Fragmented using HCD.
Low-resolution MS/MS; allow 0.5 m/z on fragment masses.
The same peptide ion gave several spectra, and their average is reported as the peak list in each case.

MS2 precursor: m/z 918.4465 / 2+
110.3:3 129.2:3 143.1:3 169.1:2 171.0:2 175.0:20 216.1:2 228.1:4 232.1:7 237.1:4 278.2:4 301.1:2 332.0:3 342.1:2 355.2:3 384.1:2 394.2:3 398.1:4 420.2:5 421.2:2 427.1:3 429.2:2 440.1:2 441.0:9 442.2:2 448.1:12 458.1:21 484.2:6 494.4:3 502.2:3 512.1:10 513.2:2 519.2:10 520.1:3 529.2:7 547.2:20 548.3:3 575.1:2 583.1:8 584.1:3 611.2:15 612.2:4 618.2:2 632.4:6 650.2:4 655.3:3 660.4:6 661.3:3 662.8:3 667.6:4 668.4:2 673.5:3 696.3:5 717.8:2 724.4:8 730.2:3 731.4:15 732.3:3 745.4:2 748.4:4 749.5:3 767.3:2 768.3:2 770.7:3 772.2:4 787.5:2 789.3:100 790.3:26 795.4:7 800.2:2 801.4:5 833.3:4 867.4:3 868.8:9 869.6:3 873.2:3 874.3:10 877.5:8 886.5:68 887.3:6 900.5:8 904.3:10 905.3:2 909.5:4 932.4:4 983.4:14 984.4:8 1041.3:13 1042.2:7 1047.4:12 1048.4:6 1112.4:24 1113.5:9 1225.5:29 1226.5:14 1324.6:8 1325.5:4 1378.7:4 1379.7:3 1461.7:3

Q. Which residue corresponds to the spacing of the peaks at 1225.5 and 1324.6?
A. The match is valine (V): gap 99.1, residue mass 99.1.

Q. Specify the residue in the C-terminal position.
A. Arginine, written R.

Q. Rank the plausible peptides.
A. GLGM[Oxidation]HVIAHDPYAPADR [99%]

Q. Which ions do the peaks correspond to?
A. 789.3 y7, 1225.5 y11, 790.3 y7 isotope, 1112.4 y10, 458.1 y4, 175.0 y1, 731.4 y13^2+, 611.2 b6, 1226.5 y11 isotope, 1041.3 y9, 1047.4 b10, 512.1 b5, 904.3 y8, 441.0 y4-NH3, 1113.5 y10 isotope, 724.4 b7, 1324.6 y12, 583.1 a6, 1042.2 y9 isotope, 529.2 y5, 795.4 b8, 484.2 a5, 1048.4 b10 isotope, 696.3 a7, 833.3 y15^2+, 228.1 b3, 772.2 y7-NH3, 612.2 b6 isotope, 1378.7 b13, 932.4 b9, 1325.5 y12 isotope, 662.8 y12^2+, 1461.7 y13, 143.1 a2, 1379.7 b13 isotope, 171.0 b2, 513.2 b5 isotope, 767.3 a8, 905.3 y8 isotope, 440.1 y4-H2O, 442.2 y4-NH3 isotope

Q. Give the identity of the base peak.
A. At m/z 789.3 the ion is y7, which denotes the last 7 residues (PYAPADR), charge 1+.

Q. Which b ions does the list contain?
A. b2, b3, b5, b6, b7, b8, b9, b10 and b13.

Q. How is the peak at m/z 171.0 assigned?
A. Assignment for m/z 171.0: b2, i.e. the first 2 residues (GL), charge 1+.

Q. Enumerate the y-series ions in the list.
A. y1, y4, y5, y7, y8, y9, y10, y11, y12, y13 and y15.